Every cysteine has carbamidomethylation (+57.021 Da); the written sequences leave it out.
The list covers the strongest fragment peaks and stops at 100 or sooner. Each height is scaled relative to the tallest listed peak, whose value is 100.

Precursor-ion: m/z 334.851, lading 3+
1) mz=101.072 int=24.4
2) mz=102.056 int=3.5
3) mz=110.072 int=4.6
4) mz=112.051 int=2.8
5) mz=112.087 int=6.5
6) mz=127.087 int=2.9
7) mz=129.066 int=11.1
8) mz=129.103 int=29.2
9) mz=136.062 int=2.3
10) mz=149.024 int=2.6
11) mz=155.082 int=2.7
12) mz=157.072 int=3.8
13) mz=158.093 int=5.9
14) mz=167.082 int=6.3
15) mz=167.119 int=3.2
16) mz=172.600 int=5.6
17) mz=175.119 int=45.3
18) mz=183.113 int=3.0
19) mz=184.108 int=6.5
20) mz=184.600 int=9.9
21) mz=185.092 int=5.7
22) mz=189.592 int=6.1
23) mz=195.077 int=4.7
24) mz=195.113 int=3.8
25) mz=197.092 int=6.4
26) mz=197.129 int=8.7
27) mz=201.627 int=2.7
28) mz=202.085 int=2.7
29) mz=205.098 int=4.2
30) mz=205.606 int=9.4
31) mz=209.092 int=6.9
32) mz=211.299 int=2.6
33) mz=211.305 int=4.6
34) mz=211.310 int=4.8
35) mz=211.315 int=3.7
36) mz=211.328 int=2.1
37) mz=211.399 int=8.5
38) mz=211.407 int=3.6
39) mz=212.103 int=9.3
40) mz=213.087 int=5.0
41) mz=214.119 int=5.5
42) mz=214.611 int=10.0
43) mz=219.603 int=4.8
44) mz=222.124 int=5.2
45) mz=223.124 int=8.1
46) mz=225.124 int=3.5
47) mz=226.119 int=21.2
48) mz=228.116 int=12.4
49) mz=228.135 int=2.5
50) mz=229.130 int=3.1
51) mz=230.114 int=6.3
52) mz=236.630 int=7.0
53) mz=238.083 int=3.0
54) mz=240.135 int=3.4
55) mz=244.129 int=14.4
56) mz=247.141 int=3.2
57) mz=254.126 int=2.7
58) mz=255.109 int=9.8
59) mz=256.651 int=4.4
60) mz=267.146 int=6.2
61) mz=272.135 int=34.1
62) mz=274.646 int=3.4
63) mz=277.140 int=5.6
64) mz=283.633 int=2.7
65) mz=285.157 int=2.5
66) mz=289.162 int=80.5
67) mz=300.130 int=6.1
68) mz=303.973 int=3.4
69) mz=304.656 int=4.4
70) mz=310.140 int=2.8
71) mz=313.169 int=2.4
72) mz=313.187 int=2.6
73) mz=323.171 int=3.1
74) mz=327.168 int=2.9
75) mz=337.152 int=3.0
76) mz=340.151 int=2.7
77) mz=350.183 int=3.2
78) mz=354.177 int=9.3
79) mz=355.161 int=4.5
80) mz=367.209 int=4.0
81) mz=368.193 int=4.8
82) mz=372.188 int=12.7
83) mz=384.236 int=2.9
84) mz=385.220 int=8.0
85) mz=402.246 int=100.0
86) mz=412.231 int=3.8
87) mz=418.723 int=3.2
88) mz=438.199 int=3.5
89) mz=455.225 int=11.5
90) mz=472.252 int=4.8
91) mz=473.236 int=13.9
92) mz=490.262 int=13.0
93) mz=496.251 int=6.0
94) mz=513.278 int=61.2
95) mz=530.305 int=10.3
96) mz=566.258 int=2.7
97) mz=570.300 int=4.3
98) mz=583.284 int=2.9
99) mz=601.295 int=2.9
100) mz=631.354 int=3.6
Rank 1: DKQTQLNR
Probability: 99%
Alternative assignments: none
Molecular formula: C40H71N15O15; Theoretical neutral mass: 1001.5254 Da; Matched intensity: 58%; Backbone bonds with an ion: 6 of 7; Species: Mus musculus
Annotated peaks: 175.119 (y1 +R) | 289.162 (y2 +N) | 402.246 (y3 +L) | 201.627 (y3++) | 530.305 (y4 +Q) | 631.354 (y5 +T) | 244.129 (b2 +DK) | 372.188 (b3 +Q) | 473.236 (b4 +T) | 601.295 (b5 +Q) | 158.093 (y1-NH3) | 272.135 (y2-NH3) | 384.236 (y3-H2O) | 385.220 (y3-NH3) | 513.278 (y4-NH3) | 226.119 (b2-H2O) | 354.177 (b3-H2O) | 355.161 (b3-NH3) | 455.225 (b4-H2O) | 228.116 (b4-H2O++) | 583.284 (b5-H2O) | 212.103 (internal QT-H2O) | 228.135 (internal LN) | 230.114 (internal QT) | 101.072 (immonium Q) | 112.087 (immonium R-NH3)

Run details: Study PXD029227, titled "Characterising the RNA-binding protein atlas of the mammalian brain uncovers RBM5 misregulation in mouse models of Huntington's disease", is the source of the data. Sample source (organism): Mus musculus. Conditions of this sample: material: brain hemisphere dissociated cells; genotype: wild type (R6/2 littermate); treatment: UV cross-linked (254 nm); extract: oligo(dT) pull-down of RNA-bound peptides; method: Q Exactive HF, C18 nanoLC, DDA. Proteins were digested with trypsin. Fragmentation | HCD.